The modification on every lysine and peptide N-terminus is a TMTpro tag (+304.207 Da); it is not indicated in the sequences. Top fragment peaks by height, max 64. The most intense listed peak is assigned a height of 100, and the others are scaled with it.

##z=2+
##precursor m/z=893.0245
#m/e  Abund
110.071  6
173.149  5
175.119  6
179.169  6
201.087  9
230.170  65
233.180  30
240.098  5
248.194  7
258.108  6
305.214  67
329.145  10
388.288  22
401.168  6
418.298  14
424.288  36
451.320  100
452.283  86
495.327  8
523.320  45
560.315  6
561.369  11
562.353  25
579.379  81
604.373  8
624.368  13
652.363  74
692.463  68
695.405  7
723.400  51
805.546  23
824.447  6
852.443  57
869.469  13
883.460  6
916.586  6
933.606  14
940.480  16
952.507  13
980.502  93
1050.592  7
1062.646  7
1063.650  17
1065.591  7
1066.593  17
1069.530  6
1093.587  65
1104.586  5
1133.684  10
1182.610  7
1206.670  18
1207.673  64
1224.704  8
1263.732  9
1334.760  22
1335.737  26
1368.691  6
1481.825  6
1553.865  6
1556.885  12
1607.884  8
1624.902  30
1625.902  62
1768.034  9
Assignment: FAEAEQIIQK - almost certain
Cleavages seen: 9 of 9
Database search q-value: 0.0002
Protein match: Solute carrier family 22 member 4 (Slc22a4, Q9Z306)
Residues: 290-299
Neutral mass: 1784.034 Da
Residues whose order the peaks leave open: none
Explained peaks:
y1: 451.320
y2: 579.379
y3: 692.463
y4: 805.546
y5: 933.606
y6: 1062.646
y7: 1133.684
b1: 452.283
b2: 523.320
b3: 652.363
b4: 723.400
b5: 852.443
b6: 980.502
b7: 1093.587
b8: 1206.670
y2-H2O: 561.369
y2-NH3: 562.353
y5-NH3: 916.586
a1: 424.288
a2: 495.327
a3: 624.368
a4: 695.405
a5: 824.447
a6: 952.507
a7: 1065.591
internal AE: 201.087
internal EQ-H2O: 240.098
internal EQ: 258.108
internal AEQ: 329.145
internal AEAE: 401.168
whole tag: 305.214

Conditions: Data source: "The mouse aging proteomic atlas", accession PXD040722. Sample species: Mus musculus. Recorded for this sample: strain: C57BL/6J; genotype: wild type; mixed in run: ages 6, 15, 24 and 30 months. The digestion used trypsin. Run on Orbitrap Fusion Lumos.